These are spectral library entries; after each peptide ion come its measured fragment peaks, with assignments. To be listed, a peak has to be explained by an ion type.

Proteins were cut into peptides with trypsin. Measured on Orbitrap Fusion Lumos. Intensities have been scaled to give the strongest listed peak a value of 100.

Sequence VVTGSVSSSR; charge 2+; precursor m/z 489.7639
158.09 6 = y1-NH3
159.08 3 = internal TG
171.15 47 = a2
175.12 40 = y1
199.14 16 = b2
302.66 3 = y6-H2O^2+
349.18 3 = y3
431.22 7 = y9-H2O^2+
436.22 13 = y4
535.28 7 = y5
622.32 8 = y6
679.33 27 = y7
762.37 5 = y8-H2O
763.36 3 = y8-NH3
780.38 100 = y8
879.45 5 = y9
Probability correct: 0.99

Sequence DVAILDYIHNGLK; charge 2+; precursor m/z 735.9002
110.07 12 = imm H
136.08 15 = imm Y
147.11 6 = y1
157.13 18 = internal AI-CO
185.13 8 = internal AI
187.11 49 = a2
215.10 62 = b2
252.11 7 = internal HN
286.14 100 = b3
371.23 6 = a4
399.22 17 = b4
422.21 7 = internal IHNG
431.26 20 = y4
551.30 12 = y5-NH3
568.32 36 = y5
628.85 6 = y11^2+
681.40 8 = y6
844.46 18 = y7
959.49 59 = y8
1072.58 80 = y9
1185.65 17 = y10
1256.69 8 = y11
Probability correct: 0.99